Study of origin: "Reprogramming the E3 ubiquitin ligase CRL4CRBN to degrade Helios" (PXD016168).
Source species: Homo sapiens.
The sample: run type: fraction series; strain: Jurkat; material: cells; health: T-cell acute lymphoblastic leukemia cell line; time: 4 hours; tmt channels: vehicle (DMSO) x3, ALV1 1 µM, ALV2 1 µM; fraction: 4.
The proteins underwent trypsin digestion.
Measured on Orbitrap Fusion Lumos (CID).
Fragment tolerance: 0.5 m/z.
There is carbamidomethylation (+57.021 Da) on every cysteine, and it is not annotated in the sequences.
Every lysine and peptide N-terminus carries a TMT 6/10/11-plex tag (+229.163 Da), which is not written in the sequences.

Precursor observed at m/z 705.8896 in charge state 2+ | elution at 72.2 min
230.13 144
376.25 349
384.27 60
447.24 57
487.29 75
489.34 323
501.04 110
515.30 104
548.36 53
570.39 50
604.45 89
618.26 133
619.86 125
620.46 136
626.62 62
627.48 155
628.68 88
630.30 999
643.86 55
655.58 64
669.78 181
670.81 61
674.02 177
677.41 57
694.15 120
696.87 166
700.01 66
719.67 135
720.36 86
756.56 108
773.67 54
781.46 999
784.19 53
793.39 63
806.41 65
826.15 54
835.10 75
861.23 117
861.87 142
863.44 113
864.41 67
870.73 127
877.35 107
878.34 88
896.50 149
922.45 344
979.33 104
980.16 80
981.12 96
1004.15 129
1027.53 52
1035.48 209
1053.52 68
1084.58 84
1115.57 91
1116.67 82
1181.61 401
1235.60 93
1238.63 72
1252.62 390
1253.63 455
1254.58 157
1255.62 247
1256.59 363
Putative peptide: PGMDYELK (0.99)
PTMs: only the fixed ones; Elemental formula: C58[13C]8H105N11[15N]2O18S; Calculated monoisotopic mass: 1409.7630 Da; Precursor mass error: +1.1 ppm; Share of listed intensity explained: 40%; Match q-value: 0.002; From protein: Probable E3 ubiquitin-protein ligase IRF2BPL (IRF2BPL, Q9H1B7); Residues: 411-418; Organism: Homo sapiens
Labelled peaks:
ion	m/z
y1	376.25
y2	489.34
y3	618.26
y4	781.46
y5	896.50
y6	1027.53
y7	1084.58
b2	384.27
b3	515.30
b4	630.30
b5	793.39
b6	922.45
b7	1035.48
a3	487.29
parent-H2O^2+	696.87